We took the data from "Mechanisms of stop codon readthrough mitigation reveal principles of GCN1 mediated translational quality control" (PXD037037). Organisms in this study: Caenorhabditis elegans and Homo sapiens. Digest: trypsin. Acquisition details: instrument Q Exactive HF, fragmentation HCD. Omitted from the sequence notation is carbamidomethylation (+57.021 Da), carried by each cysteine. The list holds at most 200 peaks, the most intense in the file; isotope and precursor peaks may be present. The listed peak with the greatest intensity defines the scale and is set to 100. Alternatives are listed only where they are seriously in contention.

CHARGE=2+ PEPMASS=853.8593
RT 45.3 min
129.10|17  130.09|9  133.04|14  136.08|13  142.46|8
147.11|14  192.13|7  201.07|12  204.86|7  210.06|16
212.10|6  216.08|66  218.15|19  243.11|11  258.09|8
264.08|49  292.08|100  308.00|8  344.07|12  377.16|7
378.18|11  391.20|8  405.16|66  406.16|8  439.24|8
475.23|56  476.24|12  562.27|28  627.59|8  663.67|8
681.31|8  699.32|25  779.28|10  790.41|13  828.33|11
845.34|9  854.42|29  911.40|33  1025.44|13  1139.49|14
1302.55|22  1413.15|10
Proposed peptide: CMLYNNPDHSPCAK (confidence 0.99)
PTMs: only the fixed ones
Molecular formula: C70H107N21O23S3
Theoretical neutral mass: 1705.7011 Da
Precursor mass error: +1.7 ppm
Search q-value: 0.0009
Species: Caenorhabditis elegans
Measured neutral mass: 1705.704 Da
Peak labels: 129.10 y1-H2O, 130.09 y1-NH3, 133.04 a1, 136.08 immonium Y, 147.11 y1, 212.10 int. NP, 218.15 y2, 258.09 int. PC, 264.08 a2, 292.08 b2, 377.16 a3, 378.18 y3, 391.20 int. LYN, 405.16 b3, 406.16 b3 M+1, 475.23 y4, 476.24 y4 M+1, 562.27 y5, 681.31 y6-H2O, 699.32 y6, 779.28 b6-NH3, 845.34 precursor-NH3 2+, 911.40 y8, 1025.44 y9, 1139.49 y10, 1302.55 y11